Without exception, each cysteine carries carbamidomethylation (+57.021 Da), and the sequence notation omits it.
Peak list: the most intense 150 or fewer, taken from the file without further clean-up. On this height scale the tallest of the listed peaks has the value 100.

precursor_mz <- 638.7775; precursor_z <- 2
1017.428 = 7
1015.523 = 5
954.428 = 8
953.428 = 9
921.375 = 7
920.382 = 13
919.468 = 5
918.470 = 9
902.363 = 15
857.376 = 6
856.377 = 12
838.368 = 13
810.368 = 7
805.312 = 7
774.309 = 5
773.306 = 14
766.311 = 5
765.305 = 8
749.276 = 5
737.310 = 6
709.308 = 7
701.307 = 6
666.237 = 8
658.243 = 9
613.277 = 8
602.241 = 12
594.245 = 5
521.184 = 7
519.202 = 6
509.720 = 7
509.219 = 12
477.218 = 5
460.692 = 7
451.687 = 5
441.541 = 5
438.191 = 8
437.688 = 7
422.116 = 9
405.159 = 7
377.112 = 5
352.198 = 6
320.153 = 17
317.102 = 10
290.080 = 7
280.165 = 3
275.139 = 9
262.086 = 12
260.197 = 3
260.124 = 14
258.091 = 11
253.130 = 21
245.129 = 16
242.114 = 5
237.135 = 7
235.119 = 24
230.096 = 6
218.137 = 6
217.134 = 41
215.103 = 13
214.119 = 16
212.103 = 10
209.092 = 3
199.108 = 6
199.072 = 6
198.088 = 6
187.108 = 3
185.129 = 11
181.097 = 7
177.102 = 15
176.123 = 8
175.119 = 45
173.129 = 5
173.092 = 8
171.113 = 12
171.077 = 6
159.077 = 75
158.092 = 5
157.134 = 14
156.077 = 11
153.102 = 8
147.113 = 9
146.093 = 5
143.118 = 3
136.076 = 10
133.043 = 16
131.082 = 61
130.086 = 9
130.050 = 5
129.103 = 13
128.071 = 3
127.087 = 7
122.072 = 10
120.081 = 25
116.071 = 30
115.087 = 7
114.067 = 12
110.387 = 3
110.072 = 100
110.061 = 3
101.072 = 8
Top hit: SATPFCNM[Oxidation]VHP
Est. probability: 0.99
Modifications: oxidation on M8 | Chemical formula: C54H81N15O17S2 | Monoisotopic mass: 1275.5376 Da | Matched intensity: 47% | Backbone bonds with an ion: 8 of 10 | Source protein: Urinary protein 1 (P81827) | Location: 91-101 | Termini: one end was not made by the enzyme | Residues the ladder does not order: S1-A2, N7-M8
Peak identities: 116.07 -> y1, 253.13 -> y2, 352.20 -> y3, 613.28 -> y5, 773.31 -> y6, 920.38 -> y7, 460.69 -> y7(2+), 1017.43 -> y8, 509.22 -> y8(2+), 159.08 -> b2, 260.12 -> b3, 235.12 -> y2-18, 709.31 -> y6-64, 856.38 -> y7-64, 953.43 -> y8-64, 477.22 -> y8-64(2+), 242.11 -> b3-18, 131.08 -> a2, 405.16 -> int PFC, 422.12 -> int CNM[Oxidation], 519.20 -> int PFCN, 521.18 -> int CNM[Oxidation]V, 666.24 -> int PFCNM[Oxidation], 765.31 -> int PFCNM[Oxidation]V, 110.07 -> imm(H), 120.08 -> imm(F), 133.04 -> imm(C(cam)), 509.72 -> y8(2+) iso1, 766.31 -> int PFCNM[Oxidation]V iso1, 774.31 -> y6 iso1, 857.38 -> y7-64 iso1, 954.43 -> y8-64 iso1

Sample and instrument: Sample origin: Rattus norvegicus. The sample: method: nanoLC-MS/MS, data-dependent acquisition, label-free. For digestion, trypsin was used.